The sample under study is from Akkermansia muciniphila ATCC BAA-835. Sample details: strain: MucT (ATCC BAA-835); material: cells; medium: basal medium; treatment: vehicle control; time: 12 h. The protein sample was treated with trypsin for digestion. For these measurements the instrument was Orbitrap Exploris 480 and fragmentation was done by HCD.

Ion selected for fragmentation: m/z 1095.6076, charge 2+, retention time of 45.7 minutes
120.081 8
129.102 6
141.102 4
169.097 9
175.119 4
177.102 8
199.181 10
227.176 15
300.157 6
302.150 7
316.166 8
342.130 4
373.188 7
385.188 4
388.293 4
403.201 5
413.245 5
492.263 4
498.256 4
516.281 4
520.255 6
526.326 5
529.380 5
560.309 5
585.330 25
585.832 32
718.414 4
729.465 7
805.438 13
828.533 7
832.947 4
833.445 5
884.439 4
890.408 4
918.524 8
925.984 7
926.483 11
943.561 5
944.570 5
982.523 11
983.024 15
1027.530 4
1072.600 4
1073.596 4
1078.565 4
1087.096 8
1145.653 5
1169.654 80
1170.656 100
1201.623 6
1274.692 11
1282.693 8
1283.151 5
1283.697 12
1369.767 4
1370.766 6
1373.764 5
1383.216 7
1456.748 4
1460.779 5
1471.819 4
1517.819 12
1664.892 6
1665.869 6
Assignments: 388.29 (y3 +KLK), 718.41 (y6 +NTD), 805.44 (y7 +S), 918.52 (y8 +L), 1145.65 (y10 +NL), 1274.69 (y11 +E), 1373.76 (y12 +V), 1460.78 (y13 +S), 1517.82 (y14 +G), 1664.89 (y15 +F), 832.95 (y15^2+), 925.98 (y17^2+ +GE), 982.52 (y18^2+ +I), 227.18 (b2 +LL), 526.33 (b5 +IGE), 129.10 (y1-18), 1027.53 (b10-18), 199.18 (a2), 1087.10 (precursor-17^2+), 300.16 (internal-IGE), 120.08 (immonium F), 833.45 (y15^2+ iso1), 926.48 (y17^2+ iso1), 983.02 (y18^2+ iso1)
Hits:
1. LLIGEFGSVENLLSNTDKLK: almost certain
Modified residues: none
Calculated monoisotopic mass: 2189.1943 Da
Share of listed intensity explained: 30%
Backbone bonds with an ion: 12 of 19
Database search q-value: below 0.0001
From protein: DNA polymerase I (polA, B2UNN5)
Position in protein: 211-230
Organism: Akkermansia muciniphila
Measured neutral mass: 2189.201 Da
Residues whose order the peaks leave open: G4-E5, N11-L12, N15-D17, K18-K20
Probably mixed in: GFPAFSIYGKDVQDATDTSIPEDVAEKILR, charge 3, m/z 1094.89; its peaks: 175.12 (y1), 302.15 (b3), 373.19 (b4), 520.26 (b5), 529.38 (y4), 729.47 (y6), 828.53 (y7), 943.56 (y8), 1072.60 (y9), 1169.65 (y10), 1369.77 (y12)